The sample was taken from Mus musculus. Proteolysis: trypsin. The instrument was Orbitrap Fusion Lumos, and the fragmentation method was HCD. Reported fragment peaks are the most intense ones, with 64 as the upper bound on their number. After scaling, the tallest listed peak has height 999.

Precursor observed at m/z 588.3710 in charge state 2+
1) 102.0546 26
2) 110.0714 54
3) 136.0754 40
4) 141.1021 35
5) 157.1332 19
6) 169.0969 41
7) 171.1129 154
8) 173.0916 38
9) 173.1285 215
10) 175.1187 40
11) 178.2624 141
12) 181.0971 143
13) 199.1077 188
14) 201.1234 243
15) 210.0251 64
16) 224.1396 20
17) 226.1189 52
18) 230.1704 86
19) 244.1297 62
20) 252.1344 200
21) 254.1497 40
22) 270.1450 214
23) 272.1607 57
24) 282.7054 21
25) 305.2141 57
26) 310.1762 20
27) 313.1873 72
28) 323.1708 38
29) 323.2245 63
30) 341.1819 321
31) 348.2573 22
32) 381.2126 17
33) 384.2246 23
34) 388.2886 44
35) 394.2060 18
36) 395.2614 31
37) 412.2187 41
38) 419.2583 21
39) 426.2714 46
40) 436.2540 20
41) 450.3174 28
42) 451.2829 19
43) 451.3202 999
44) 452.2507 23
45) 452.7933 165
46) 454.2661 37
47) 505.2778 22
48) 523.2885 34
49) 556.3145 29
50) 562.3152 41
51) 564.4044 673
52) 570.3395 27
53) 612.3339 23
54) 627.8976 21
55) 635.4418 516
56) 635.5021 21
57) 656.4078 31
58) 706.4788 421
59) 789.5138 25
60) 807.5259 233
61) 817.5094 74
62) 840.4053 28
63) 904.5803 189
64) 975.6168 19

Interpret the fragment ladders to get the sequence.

The precursor is at m/z 588.3710, its charge is 2+, and its neutral mass is 1174.727 Da.

Take water plus a proton (19.018) as the start and read the y series from the C-terminus:
y1 451.3202: +432.3024 = K(+304.21)
y2 564.4044: +113.0842 = L/I
y3 635.4418: +71.0374 = A
y4 706.4788: +71.0370 = A
y5 807.5259: +101.0471 = T
y6 904.5803: +97.0544 = P
y7 975.6168: +71.0365 = A
How far from the last y ion to MH+? 200.12 = a gap that fits L/I + S, or T + V (order open)

b ladder, starting at 1.007 for a proton, read from the N-terminus:
b2 201.1234: +200.1161 = a gap that fits L/I + S, or T + V (order open)
b3 272.1607: +71.0373 = A
b? 612.3339: +340.1732 = a gap, not read here
Last b -> MH+ - H2O (whole peptide): 545.39 = a gap that fits K(+304.21) + L/I (order open)

These steps get as far as [200.1161 Da]APTAALK[+304.2071], leaving the gaps open. Each L may be isoleucine.

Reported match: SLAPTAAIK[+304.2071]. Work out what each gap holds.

SL weighs 200.116, for the gap of 200.1161.
Calculated mass 1174.725 Da; observed 1174.727 Da.

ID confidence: 0.99
Peak identities:
451.3202	y1
564.4044	y2
635.4418	y3
706.4788	y4
807.5259	y5
904.5803	y6
452.7933	y6^2
975.6168	y7
201.1234	b2
272.1607	b3
612.3339	b7
789.5138	y5-H2O
395.2614	y5-H2O^2
254.1497	b3-H2O
452.2507	b5-H2O
523.2885	b6-H2O
173.1285	a2
141.1021	int(AP-CO)
169.0969	int(AP)
171.1129	int(PT-CO)
173.0916	int(TA)
181.0971	int(PT-H2O)
199.1077	int(PT)
226.1189	int(TAA-H2O)
244.1297	int(TAA)
252.1344	int(APT-H2O)
270.1450	int(APT)
341.1819	int(APTA)
454.2661	int(PTAAI)
305.2141	intact tag